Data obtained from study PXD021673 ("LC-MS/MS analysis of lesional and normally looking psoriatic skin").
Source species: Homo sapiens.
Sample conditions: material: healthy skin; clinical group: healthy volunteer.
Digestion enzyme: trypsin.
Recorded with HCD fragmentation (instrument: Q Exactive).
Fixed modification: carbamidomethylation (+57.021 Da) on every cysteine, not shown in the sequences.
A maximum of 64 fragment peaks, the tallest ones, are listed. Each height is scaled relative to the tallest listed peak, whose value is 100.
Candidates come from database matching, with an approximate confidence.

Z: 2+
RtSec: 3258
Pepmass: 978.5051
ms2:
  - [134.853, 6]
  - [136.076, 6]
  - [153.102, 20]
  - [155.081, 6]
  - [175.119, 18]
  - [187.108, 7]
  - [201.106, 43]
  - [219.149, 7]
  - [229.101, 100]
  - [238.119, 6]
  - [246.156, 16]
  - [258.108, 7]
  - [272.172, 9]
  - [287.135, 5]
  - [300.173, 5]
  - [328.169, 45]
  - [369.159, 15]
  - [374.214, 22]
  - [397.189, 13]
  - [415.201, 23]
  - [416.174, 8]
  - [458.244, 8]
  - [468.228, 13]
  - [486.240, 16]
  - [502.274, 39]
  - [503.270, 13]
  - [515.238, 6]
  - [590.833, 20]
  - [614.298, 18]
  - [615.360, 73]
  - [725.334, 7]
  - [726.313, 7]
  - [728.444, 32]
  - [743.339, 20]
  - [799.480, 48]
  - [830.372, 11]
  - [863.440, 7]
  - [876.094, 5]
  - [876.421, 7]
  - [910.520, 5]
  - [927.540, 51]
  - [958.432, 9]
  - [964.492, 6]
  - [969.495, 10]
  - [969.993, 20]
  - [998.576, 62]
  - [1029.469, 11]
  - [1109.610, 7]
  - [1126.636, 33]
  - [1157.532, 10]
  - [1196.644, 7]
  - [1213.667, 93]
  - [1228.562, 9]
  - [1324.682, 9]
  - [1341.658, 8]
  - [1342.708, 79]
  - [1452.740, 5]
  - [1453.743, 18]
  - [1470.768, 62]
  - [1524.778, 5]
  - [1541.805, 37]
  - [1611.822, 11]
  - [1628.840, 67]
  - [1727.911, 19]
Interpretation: PMVSAQESQAQAILQQAR
Reliability: 99%
Not ruled out: none found
Theoretical neutral mass: 1954.9895 Da; Precursor error: +3.2 ppm; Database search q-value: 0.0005; Precursor neutral mass: 1954.996 Da; Peptide ends: one end was not made by the enzyme; Stretches of unproven order: P1-M2
Peak labels: y_1 175.119, y_2 246.156, y_3 374.214, y_4 502.274, y_5 615.360, y_6 728.444, y_7 799.480, y_8 927.540, y_9 998.576, y_10 1126.636, y_11 1213.667, y_12 1342.708, y_13 1470.768, y_14 1541.805, y_15 1628.840, y_16 1727.911, b_2 229.101, b_3 328.169, b_4 415.201, b_5 486.240, b_6 614.298, b_7 743.339, b_8 830.372, b_9 958.432, b_10 1029.469, b_11 1157.532, b_12 1228.562, b_13 1341.658, y_8-NH3 910.520, y_10-NH3 1109.610, y_11-NH3 1196.644, y_13-NH3 1453.743, y_14-NH3 1524.778, y_15-NH3 1611.822, b_4-H2O 397.189, b_5-H2O 468.228, b_7-H2O 725.334, b_7-NH3 726.313, a_2 201.106, a_3 300.173, a_5 458.244, precursor-H2O²⁺ 969.495, precursor-NH3²⁺ 969.993, int. VS 187.108, int. QE 258.108, int. SAQ 287.135